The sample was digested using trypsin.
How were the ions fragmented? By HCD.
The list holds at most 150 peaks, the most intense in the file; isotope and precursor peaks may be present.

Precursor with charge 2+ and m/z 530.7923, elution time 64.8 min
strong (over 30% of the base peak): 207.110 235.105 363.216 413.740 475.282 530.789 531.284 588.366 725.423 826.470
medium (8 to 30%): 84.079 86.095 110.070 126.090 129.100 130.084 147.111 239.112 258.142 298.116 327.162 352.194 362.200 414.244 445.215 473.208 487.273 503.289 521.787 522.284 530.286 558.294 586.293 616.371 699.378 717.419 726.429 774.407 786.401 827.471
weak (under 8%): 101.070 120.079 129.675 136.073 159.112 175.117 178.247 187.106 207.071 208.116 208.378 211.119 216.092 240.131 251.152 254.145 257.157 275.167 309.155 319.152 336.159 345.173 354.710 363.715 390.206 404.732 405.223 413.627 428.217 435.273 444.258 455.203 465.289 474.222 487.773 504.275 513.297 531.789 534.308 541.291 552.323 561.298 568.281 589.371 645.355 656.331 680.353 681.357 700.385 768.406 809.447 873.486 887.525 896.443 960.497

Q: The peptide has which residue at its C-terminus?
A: Lysine (K)

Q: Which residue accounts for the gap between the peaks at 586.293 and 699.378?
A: gap=113.085; residue=leucine or isoleucine (L/I); residue mass=113.084

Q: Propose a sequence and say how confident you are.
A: SFTHILSQK
Confidence: firm, 99%

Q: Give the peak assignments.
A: 84.079 Imm-K-NH3, 86.095 Imm-L/I, 101.070 Imm-Q, 110.070 Imm-H, 120.079 Imm-F, 129.100 y1-H2O, 130.084 y1-NH3, 147.111 y1, 207.110 a2, 208.116 a2 isotope, 211.119 int. TH-CO, 235.105 b2, 239.112 int. TH, 257.157 y2-H2O, 258.142 y2-NH3, 275.167 y2, 345.173 y3-NH3, 352.194 int. THI, 362.200 y3, 363.216 y6++, 363.715 y6++ isotope, 404.732 y7-H2O++, 405.223 y7-NH3++, 413.740 y7++, 414.244 y7++ isotope, 445.215 a4, 455.203 b4-H2O, 473.208 b4, 475.282 y4, 487.273 y8++, 487.773 y8++ isotope, 521.787 p-H2O++, 522.284 p-H2O++ isotope, 530.789 p++, 568.281 b5-H2O, 586.293 b5, 588.366 y5, 589.371 y5 isotope, 699.378 b6, 700.385 b6 isotope, 725.423 y6, 726.429 y6 isotope, 786.401 b7, 809.447 y7-NH3, 826.470 y7, 827.471 y7 isotope